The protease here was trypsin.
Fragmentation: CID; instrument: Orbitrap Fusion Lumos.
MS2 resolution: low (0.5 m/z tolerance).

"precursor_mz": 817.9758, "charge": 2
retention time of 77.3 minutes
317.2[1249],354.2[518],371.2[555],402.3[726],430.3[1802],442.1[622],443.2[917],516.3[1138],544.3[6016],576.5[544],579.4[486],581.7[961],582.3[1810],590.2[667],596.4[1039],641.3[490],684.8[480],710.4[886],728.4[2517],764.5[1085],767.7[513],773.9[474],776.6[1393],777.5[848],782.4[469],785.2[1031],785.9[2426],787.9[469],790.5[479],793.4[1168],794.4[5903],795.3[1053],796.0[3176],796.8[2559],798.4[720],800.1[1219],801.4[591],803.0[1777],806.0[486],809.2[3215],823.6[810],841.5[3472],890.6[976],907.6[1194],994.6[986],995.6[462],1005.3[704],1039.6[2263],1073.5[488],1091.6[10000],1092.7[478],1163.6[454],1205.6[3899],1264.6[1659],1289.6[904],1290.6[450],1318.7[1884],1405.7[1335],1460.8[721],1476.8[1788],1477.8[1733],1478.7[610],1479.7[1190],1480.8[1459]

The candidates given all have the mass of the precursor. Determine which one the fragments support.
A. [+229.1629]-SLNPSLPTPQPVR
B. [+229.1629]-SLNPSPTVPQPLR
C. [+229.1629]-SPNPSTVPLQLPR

Answer: A

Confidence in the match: confident
Fragment annotation:
- b1, 317.2
- y3-NH3, 354.2
- y3, 371.2
- a2, 402.3
- b2, 430.3
- a3, 516.3
- b3, 544.3
- y5-NH3, 579.4
- y5, 596.4
- b4, 641.3
- b5-H2O, 710.4
- b5, 728.4
- y7, 794.4
- y7 iso1, 795.3
- precursor-H2O(2+), 809.2
- b6, 841.5
- y8, 907.6
- y9, 994.6
- y9 iso1, 995.6
- b8, 1039.6
- y10-H2O, 1073.5
- y10, 1091.6
- y10 iso1, 1092.7
- y11, 1205.6
- b10, 1264.6
- y12, 1318.7
- b12, 1460.8